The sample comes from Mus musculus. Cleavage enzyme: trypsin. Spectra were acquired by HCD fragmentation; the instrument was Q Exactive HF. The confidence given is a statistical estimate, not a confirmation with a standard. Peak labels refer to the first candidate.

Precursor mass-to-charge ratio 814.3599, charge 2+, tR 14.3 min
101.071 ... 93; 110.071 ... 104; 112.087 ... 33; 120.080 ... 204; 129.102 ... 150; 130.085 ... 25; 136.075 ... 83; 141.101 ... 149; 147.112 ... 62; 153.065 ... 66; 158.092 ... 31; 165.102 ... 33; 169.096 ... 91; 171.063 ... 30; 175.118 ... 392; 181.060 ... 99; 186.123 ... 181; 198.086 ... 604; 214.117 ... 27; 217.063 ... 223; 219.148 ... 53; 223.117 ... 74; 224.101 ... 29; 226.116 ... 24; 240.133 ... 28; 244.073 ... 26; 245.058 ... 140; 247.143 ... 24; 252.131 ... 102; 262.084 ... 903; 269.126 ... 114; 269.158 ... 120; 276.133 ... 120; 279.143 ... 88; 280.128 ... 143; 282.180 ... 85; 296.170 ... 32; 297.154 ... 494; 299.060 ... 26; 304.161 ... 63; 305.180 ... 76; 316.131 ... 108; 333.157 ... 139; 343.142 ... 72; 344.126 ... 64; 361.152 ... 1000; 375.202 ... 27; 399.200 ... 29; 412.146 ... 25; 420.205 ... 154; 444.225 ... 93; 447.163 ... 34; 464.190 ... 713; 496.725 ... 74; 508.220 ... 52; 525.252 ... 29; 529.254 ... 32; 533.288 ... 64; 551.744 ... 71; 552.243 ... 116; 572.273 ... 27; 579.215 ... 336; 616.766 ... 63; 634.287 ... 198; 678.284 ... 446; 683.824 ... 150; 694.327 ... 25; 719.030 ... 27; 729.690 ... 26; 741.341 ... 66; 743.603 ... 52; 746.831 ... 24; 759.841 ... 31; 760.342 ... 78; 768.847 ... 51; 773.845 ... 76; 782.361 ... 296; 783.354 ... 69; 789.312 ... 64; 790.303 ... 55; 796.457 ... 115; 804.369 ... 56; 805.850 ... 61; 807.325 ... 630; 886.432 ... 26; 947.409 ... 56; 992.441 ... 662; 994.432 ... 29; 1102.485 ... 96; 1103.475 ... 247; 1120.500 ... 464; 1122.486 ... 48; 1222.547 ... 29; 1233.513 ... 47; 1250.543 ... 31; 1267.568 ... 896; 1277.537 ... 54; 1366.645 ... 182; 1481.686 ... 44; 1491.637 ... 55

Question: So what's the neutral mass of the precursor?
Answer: Using (m/z − 1.00728) × 2, the mass is 1626.705 Da.

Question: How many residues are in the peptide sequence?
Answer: 12 residues in total.

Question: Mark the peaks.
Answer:
* 101.071 = imm. Q
* 112.087 = imm. R-NH3
* 120.080 = imm. F
* 158.092 = y1-NH3
* 175.118 = y1
* 186.123 = int NV-CO
* 198.086 = b2-CH4SO
* 214.117 = int NV
* 219.148 = int VF-CO
* 244.073 = b2-H2O
* 245.058 = b2-NH3
* 247.143 = int VF
* 262.084 = b2
* 276.133 = int FQ
* 297.154 = b3-CH4SO
* 304.161 = y2
* 333.157 = a3
* 343.142 = b3-H2O
* 344.126 = b3-NH3
* 361.152 = b3
* 375.202 = int VFQ
* 444.225 = b4-CH4SO
* 447.163 = y3-NH3
* 464.190 = y3
* 496.725 = y7²⁺
* 508.220 = b4
* 525.252 = b8²⁺
* 551.744 = y8-H2O²⁺
* 552.243 = y8-NH3²⁺
* 579.215 = y4
* 634.287 = y9²⁺
* 678.284 = y5
* 683.824 = y10²⁺
* 782.361 = prec-CH4SO²⁺
* 789.312 = y6-H2O
* 790.303 = y6-NH3
* 804.369 = b6-NH3
* 805.850 = prec-NH3²⁺
* 807.325 = y6
* 886.432 = b7-CH4SO
* 992.441 = y7
* 1102.485 = y8-H2O
* 1103.475 = y8-NH3
* 1120.500 = y8
* 1250.543 = y9-NH3
* 1267.568 = y9
* 1366.645 = y10

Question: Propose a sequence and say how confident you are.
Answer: M(ox)NVFQK(cam)EVDC(cam)ER
How sure: 0.90

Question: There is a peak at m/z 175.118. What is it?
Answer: The ion observed at m/z 175.118 is y1. It represents the last residue (R), charge 1+.

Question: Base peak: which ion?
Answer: m/z 361.152 corresponds to b3, i.e. the first 3 residues (MNV), charge 1+.

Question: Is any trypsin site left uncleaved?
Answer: The peptide contains none.